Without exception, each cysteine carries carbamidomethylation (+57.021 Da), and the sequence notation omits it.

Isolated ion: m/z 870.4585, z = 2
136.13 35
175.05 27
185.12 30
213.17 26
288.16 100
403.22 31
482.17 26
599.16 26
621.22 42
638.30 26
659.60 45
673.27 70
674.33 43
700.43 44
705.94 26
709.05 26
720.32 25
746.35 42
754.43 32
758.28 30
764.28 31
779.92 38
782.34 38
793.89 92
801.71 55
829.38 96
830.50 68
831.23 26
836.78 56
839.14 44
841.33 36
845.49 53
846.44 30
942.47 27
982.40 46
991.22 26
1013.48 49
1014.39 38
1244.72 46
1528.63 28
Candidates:
- IVSGGTENHVMLVDLR (fairly high)
PTMs: none | Chemical formula: C74H126N22O24S | Theoretical neutral mass: 1738.9036 Da | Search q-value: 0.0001 | From protein: Serine hydroxymethyltransferase (glyA, Q111H1) | Species: Trichodesmium erythraeum | Residues whose order the peaks leave open: I1-V2, S3-N8, M11-V13
Peaks accounted for:
288.16	y2
845.49	y7
982.40	y8
746.35	y6
764.28	y14^2
403.22	y3
846.44	y7 isotope
185.12	a2
758.28	b8
175.05	y1
213.17	b2

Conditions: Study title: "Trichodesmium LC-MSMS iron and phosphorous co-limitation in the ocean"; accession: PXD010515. Sample source (organism): Trichodesmium erythraeum IMS101. Digest: trypsin. Measurements were performed with Orbitrap Fusion as the instrument. Fragment m/z values are accurate only to about 0.5.